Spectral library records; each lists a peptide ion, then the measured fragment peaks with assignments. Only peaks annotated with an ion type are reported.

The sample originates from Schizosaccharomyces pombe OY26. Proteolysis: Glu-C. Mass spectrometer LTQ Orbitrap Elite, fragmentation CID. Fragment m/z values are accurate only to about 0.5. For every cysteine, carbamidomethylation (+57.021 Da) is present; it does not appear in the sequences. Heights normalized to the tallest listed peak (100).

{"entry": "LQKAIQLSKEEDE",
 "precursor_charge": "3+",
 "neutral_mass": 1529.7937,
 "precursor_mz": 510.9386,
 "mzs": [242.08, 380.74, 462.04, 554.32, 635.07, 645.44, 649.22, 682.40, 683.55, 692.54, 709.86, 736.21, 737.26, 849.32],
 "intensities": [13, 11, 15, 16, 20, 100, 14, 12, 20, 76, 24, 42, 15, 33],
 "annotation": ["b2", "b10 3+", "b12 3+", "b5", "b11 2+", "y11 2+", "y5", "b6", "b12-H2O 2+", "b12 2+", "y12 2+", "y6", "y6 M+1", "y7"]}
Conf.: secure

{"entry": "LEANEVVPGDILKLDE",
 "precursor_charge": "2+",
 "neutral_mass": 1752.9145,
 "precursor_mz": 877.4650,
 "mzs": [504.22, 540.19, 557.13, 617.27, 639.32, 656.29, 730.39, 737.42, 738.36, 739.35, 755.29, 852.44, 981.50, 999.51, 1000.51, 1098.56, 1099.59, 1197.63, 1250.73],
 "intensities": [7, 4, 2, 3, 6, 4, 4, 10, 14, 4, 12, 4, 5, 100, 42, 18, 13, 5, 3],
 "annotation": ["y4", "b5-NH3", "b5", "y5", "b6-NH3", "b6", "y6", "b7-H2O", "b7-NH3", "b7-NH3 M+1", "b7", "b8", "y9-H2O", "y9", "y9 M+1", "y10", "y10 M+1", "y11", "b12"]}
Conf.: secure